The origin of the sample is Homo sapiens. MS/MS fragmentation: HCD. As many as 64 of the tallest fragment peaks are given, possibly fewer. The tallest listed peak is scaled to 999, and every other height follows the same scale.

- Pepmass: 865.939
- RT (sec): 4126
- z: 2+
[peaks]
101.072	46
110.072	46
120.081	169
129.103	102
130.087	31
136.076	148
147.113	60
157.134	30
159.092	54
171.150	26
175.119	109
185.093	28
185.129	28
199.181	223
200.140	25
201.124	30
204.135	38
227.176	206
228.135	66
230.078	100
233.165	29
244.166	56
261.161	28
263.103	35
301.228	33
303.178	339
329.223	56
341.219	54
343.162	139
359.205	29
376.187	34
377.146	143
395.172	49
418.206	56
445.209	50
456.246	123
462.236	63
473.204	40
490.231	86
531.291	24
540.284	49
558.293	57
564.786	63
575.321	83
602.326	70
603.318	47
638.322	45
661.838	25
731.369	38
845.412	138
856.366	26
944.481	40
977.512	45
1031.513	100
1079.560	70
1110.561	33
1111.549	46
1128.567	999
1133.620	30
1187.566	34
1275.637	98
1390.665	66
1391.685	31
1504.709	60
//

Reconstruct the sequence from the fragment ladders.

Since the precursor at m/z 865.939 has charge 2+, its neutral mass is 1729.863 Da.

Reading the y ions from the C-terminus, with water plus a proton (19.018) as the start:
y1 175.119: +156.101 = R
y2 303.178: +128.059 = Q
y3 418.206: +115.028 = D
y4 531.291: +113.085 = L/I
y5 602.326: +71.035 = A
y6 731.369: +129.043 = E
y7 845.412: +114.043 = N
y8 944.481: +99.069 = V
y9 1031.513: +87.032 = S
y10 1128.567: +97.054 = P
y11 1275.637: +147.070 = F
y12 1390.665: +115.028 = D
y13 1504.709: +114.044 = N
Remainder from the last y ion to MH+: 226.16 = possibly L/I + L/I

b series, N-terminal residue first, counted from a proton (1.007):
b2 227.176: +226.169 = possibly L/I + L/I
b3 341.219: +114.043 = N
b4 456.246: +115.027 = D
b5 603.318: +147.072 = F

Together the steps give [226.169]NDFPSVNEALDQR, with each open stretch written as its mass. Leu and Ile weigh the same, so both are written L.

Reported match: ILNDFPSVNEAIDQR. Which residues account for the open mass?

226.169 Da is IL, whose residues add up to 226.168.
Peptide mass: 1729.864 Da (calculated).

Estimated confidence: 0.99
Annotation:
  1128.567 y10+
  303.178 y2+
  199.181 a2+
  227.176 b2+
  120.081 Imm-F
  377.146 int(NDF)
  343.162 int(LND)
  845.412 y7+
  456.246 b4+
  175.119 y1+
  230.078 int(ND)
  1031.513 y9+
  1275.637 y11+
  490.231 int(LNDF)
  575.321 a5+
  602.326 y5+
  228.135 int(LN)
  1390.665 y12+
  564.786 y10++
  1504.709 y13+
  418.206 y3+
  341.219 b3+
  603.318 b5+
  101.072 Imm-Q
  1111.549 b10-H2O+
  638.322 y11++
  944.481 y8+
  731.369 y6+
  263.103 int(DF)
  1110.561 y10-H2O+
  157.134 int(AI-CO)
  185.129 int(AI)
  185.093 int(PS)
  200.140 int(LN-CO)
  531.291 y4+